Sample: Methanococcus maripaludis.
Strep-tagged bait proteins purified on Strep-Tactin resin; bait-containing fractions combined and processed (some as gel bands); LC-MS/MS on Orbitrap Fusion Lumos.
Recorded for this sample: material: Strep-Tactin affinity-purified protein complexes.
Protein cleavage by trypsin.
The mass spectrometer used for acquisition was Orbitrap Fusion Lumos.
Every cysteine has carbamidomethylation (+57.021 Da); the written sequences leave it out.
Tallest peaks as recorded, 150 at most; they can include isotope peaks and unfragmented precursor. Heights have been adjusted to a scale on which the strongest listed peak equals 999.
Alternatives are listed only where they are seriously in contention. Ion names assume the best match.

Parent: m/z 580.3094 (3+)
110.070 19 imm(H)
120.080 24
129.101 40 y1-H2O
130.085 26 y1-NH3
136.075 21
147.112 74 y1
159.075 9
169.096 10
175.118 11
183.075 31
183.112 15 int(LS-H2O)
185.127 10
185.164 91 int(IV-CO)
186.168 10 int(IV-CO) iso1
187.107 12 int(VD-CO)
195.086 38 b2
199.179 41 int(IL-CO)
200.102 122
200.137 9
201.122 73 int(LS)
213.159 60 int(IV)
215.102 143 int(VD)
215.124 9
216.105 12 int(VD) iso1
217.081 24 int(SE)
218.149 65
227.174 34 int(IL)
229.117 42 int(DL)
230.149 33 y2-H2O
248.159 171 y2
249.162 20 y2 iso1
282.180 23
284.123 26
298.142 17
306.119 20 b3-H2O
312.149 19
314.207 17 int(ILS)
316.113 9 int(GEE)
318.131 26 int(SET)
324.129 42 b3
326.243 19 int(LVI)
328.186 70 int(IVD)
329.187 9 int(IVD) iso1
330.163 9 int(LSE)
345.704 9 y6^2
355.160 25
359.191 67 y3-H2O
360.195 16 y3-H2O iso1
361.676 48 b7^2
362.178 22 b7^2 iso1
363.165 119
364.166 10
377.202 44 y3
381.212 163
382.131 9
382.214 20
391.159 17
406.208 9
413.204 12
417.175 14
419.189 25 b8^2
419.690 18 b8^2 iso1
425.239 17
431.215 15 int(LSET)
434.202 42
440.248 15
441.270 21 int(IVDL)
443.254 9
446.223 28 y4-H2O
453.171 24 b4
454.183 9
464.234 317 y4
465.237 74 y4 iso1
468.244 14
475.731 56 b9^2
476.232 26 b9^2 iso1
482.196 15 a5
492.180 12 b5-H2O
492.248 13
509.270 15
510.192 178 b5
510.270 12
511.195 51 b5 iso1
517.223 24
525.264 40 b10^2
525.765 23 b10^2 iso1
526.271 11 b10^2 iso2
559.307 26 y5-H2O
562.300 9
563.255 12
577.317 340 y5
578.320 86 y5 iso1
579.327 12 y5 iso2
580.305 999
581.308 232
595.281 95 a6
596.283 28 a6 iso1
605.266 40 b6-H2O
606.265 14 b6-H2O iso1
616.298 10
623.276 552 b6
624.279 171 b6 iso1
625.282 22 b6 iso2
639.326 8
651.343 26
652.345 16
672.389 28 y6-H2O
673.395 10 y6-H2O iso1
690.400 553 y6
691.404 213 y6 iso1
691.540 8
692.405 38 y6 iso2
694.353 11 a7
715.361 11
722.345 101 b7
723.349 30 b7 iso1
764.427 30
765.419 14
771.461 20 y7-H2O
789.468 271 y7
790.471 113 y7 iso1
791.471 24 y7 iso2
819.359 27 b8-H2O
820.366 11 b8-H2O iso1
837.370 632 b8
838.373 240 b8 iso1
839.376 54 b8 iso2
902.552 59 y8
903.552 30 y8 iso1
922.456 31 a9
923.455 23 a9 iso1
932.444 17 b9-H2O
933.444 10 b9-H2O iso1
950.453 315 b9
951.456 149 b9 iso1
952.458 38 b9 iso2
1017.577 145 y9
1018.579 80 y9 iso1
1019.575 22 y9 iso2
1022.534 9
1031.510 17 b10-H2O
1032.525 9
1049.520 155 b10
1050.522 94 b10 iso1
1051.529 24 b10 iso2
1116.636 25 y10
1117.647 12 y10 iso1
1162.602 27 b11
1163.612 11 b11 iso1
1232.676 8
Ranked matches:
  HGEEGIVDLVILSETK, high
Molecular formula: C76H127N19O27
Calculated monoisotopic mass: 1737.9149 Da
Matched intensity: 76%
Bond coverage: 14 of 15